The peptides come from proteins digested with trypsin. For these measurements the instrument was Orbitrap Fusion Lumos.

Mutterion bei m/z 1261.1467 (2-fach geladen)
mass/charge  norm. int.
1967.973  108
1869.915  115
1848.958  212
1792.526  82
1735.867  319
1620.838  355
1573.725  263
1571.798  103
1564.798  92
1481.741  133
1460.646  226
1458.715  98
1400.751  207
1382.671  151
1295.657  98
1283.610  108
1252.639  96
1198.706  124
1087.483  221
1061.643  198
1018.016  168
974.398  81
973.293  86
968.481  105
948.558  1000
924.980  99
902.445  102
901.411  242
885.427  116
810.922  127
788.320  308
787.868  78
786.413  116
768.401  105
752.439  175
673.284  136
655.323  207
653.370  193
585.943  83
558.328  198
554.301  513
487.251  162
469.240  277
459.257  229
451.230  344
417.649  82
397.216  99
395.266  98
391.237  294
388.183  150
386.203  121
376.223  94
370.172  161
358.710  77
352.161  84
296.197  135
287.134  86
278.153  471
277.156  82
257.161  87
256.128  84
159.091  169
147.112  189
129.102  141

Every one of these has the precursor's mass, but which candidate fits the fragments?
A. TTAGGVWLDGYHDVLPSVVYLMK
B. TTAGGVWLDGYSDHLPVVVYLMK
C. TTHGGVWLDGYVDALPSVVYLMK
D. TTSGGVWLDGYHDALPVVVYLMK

B

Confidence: very strong, 99%
Explained peaks:
948.558  y8
554.301  y4
278.153  y2
1620.838  y14
1735.867  y15
391.237  y3
469.240  b6-H2O
1573.725  b15
459.257  a6
1460.646  b14
1848.958  y16
655.323  b7-H2O
1400.751  y12
558.328  int. PVVVY
1061.643  y9
653.370  y5
147.112  y1
752.439  y6
159.091  imm(W)
1018.016  y17^2+
487.251  b6
370.172  b5-H2O
388.183  b5
129.102  y1-H2O
296.197  int. PVV
810.922  y14^2+
1198.706  y10
885.427  b17^2+
786.413  b8
1967.973  b19
768.401  b8-H2O
924.980  y16^2+
395.266  int. PVVV
1252.639  precursor-NH3^2+
376.223  int. VYL
287.134  int. TAGG
256.128  b3-H2O
277.156  int. YL